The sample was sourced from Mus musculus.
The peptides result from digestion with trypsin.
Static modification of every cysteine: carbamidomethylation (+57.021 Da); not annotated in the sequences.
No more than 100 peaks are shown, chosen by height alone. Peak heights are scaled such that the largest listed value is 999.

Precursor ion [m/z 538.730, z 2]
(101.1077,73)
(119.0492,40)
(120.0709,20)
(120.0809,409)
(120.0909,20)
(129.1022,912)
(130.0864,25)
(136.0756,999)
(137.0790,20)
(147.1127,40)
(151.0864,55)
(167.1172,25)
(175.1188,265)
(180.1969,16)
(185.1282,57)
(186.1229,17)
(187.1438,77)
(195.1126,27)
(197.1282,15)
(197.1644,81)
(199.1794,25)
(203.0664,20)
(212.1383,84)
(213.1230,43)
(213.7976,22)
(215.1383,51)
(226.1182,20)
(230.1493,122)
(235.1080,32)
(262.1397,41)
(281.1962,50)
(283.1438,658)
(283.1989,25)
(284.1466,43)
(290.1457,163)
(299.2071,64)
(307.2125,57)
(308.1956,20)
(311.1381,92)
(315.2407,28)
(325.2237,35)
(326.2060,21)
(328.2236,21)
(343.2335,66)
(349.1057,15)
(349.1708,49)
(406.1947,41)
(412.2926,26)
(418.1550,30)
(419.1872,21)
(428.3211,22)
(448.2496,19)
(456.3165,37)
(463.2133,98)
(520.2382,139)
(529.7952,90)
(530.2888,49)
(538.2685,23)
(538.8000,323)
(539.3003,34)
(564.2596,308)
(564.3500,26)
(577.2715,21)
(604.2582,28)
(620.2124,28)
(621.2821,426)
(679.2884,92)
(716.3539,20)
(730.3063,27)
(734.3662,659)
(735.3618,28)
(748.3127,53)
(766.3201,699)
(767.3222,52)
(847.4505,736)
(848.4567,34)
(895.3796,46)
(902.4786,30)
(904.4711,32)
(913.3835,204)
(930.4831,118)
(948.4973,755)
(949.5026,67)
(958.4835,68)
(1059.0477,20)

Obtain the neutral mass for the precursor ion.
Mass (neutral) 1075.445 Da, computed as (m/z − 1.00728) × 2.

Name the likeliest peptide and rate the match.
#1 YFSDTGGSDK (prob. 99%)

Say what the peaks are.
101.11 Imm-K, 120.08 Imm-F, 129.10 y1-H2O, 130.09 y1-NH3, 136.08 Imm-Y, 137.08 Imm-Y+i, 147.11 y1, 262.14 y2, 283.14 a2, 284.15 a2+i, 311.14 b2, 349.17 y3, 406.19 y4, 463.21 y5, 564.26 y6, 679.29 y7, 748.31 y8-H2O, 766.32 y8, 767.32 y8+i, 895.38 y9-H2O, 913.38 y9

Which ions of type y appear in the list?
y1, y2, y3, y4, y5, y6, y7, y8 and y9.